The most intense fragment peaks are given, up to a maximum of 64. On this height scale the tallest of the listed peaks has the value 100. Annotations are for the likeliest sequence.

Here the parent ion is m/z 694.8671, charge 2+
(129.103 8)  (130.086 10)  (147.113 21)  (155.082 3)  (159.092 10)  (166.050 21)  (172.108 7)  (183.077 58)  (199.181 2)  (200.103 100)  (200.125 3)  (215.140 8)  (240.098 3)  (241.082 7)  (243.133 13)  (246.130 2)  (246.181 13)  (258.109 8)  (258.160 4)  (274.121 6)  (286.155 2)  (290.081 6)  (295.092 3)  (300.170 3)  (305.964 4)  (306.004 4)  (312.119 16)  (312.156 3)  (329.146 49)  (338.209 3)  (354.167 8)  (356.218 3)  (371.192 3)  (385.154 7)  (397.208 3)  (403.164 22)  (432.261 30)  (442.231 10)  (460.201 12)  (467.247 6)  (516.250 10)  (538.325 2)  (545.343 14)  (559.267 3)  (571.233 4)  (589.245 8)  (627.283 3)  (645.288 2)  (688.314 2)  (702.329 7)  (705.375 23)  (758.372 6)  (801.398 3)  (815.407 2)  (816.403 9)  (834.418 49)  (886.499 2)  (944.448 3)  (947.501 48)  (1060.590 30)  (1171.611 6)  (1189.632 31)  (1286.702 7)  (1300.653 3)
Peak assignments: 147.11 -> y1 | 246.18 -> y2 | 432.26 -> y3 | 545.34 -> y4 | 705.38 -> y5 | 834.42 -> y6 | 947.50 -> y7 | 1060.59 -> y8 | 1189.63 -> y9 | 200.10 -> b2 | 329.15 -> b3 | 442.23 -> b4 | 129.10 -> y1-18 | 130.09 -> y1-17 | 816.40 -> y6-18 | 1171.61 -> y9-18 | 1300.65 -> y10-17 | 183.08 -> b2-17 | 312.12 -> b3-17 | 172.11 -> a2 | 215.14 -> int EL-28 | 240.10 -> int QE-18 | 243.13 -> int EL | 258.11 -> int QE | 258.16 -> int WV-28 | 274.12 -> int C[Carbamidomethyl]L | 286.16 -> int WV | 290.08 -> int EC[Carbamidomethyl] | 300.17 -> int LW | 338.21 -> int ELL-18 | 356.22 -> int ELL | 371.19 -> int QEL | 385.15 -> int LEC[Carbamidomethyl]-18 | 403.16 -> int LEC[Carbamidomethyl] | 460.20 -> int C[Carbamidomethyl]LW | 516.25 -> int LLEC[Carbamidomethyl] | 559.27 -> int C[Carbamidomethyl]LWV | 589.25 -> int EC[Carbamidomethyl]LW | 159.09 -> Imm-W
Best match: AQELLEC[Carbamidomethyl]LWVK
Assignment confidence: near certain, 99%
Next best: none
Modified residues: carbamidomethylation on C7
Error: +1.9 ppm
Backbone bonds with an ion: 9 of 10
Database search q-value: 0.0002
Neutral mass: 1387.720 Da
Stretches of unproven order: A1-Q2

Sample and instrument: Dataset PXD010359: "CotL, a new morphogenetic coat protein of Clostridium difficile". The sample was sourced from Clostridioides difficile 630. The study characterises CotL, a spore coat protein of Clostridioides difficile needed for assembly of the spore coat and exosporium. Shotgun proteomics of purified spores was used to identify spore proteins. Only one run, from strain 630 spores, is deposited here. The sample: strain: 630; material: spores; extract: total spore proteins, urea 8 M. Proteins were digested with trypsin. The measurements used Q Exactive HF as the mass spectrometer and HCD for fragmentation.